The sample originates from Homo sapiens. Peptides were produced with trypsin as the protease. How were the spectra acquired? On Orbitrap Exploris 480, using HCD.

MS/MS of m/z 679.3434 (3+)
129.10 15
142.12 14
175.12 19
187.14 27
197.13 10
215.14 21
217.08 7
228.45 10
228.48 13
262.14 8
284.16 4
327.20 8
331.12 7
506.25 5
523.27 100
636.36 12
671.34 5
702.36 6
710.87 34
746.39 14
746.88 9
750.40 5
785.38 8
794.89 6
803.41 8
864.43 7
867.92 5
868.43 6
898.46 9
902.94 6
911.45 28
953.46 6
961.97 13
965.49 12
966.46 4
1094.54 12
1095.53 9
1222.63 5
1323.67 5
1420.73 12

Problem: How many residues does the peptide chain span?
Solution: Its length is 18 residues.

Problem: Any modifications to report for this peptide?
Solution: Modifications to report: none.

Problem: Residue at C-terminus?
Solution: It is arginine (R).

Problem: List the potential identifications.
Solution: ITSENAPTKETNNIPNHR 0.99

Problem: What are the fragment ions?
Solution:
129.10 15 unassigned
142.12 14 unassigned
175.12 19 y1
187.14 27 a2
197.13 10 b2-H2O
215.14 21 b2
217.08 7 SE internal
228.45 10 unassigned
228.48 13 unassigned
262.14 8 y4++
284.16 4 b3-H2O
327.20 8 PTK internal
331.12 7 SEN internal
506.25 5 y4-NH3
523.27 100 y4
636.36 12 y5
671.34 5 PTKETN internal
702.36 6 y12-NH3++
710.87 34 y12++
746.39 14 y13++
746.88 9 unassigned
750.40 5 y6
785.38 8 unassigned
794.89 6 y14-NH3++
803.41 8 y14++
864.43 7 y7
867.92 5 y15++
868.43 6 unassigned
898.46 9 unassigned
902.94 6 y16-NH3++
911.45 28 y16++
953.46 6 y17-NH3++
961.97 13 y17++
965.49 12 y8
966.46 4 unassigned
1094.54 12 y9
1095.53 9 unassigned
1222.63 5 y10
1323.67 5 y11
1420.73 12 y12